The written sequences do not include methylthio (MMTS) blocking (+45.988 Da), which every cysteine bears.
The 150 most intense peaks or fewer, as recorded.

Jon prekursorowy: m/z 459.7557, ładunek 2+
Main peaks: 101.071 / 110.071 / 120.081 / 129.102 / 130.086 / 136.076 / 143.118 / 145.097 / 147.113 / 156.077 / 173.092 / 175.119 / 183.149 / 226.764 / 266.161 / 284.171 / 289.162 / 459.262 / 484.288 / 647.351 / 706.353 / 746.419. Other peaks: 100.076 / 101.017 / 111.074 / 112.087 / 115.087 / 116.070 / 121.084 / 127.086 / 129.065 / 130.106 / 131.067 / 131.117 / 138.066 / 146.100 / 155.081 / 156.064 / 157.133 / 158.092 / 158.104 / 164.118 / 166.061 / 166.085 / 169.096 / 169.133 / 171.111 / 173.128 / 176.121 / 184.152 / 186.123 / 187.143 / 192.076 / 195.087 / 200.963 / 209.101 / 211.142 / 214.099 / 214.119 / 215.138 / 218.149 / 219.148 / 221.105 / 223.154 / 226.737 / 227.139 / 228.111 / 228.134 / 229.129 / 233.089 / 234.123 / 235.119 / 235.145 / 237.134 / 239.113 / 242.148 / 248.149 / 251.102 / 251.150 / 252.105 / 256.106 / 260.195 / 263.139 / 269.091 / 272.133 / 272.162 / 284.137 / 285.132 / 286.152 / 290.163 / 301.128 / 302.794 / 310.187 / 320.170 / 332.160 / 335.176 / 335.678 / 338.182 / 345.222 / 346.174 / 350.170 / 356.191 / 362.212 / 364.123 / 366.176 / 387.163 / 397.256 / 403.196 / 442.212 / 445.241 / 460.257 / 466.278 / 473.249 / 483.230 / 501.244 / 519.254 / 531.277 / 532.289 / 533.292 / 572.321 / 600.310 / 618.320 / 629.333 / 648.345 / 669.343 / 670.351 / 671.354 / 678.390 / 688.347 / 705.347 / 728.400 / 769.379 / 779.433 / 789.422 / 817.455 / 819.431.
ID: TAVYSLHK - 99%
Molecular formula: C42H67N11O12
Monoisotopic mass: 917.4971 Da
Mass error: -0.2 ppm
Share of listed intensity explained: 55%
Source protein: rRNA N(6)-adenosine-methyltransferase METTL5 (METTL5, Q9NRN9)
Location: 151-158
Neutral mass: 917.497 Da
Order not fixed by the main ion series: none
Marked peaks: imm H at 110.071; imm H M+1 at 111.074; y1-H2O at 129.102; y1-NH3 at 130.086; y1-H2O M+1 at 130.106; imm Y at 136.076; internal AV-CO at 143.118; a2 at 145.097; a2 M+1 at 146.100; y1 at 147.113; b2-H2O at 155.081; internal AV at 171.111; b2 at 173.092; internal LH-CO at 223.154; internal VY-CO at 235.145; internal YS at 251.102; internal LH at 251.150; internal VY at 263.139; y2-H2O at 266.161; b3 at 272.162; y2 at 284.171; internal SLH-H2O at 320.170; internal VYS-H2O at 332.160; internal SLH at 338.182; internal VYS at 350.170; y3 at 397.256; y4-H2O at 466.278; y4 at 484.288; internal YSLH at 501.244; y5 at 647.351; y6 at 746.419; y7 at 817.455

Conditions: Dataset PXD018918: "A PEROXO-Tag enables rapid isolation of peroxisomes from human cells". In terms of species, the sample is from Homo sapiens. Sample conditions: strain: HEK293T; material: whole-cell lysate; extract: none (whole-cell digest); pool: Control-PEROXO and HA-PEROXO cells combined, high pH fractionated. Protease used: trypsin. Spectrometer: Q Exactive HF-X.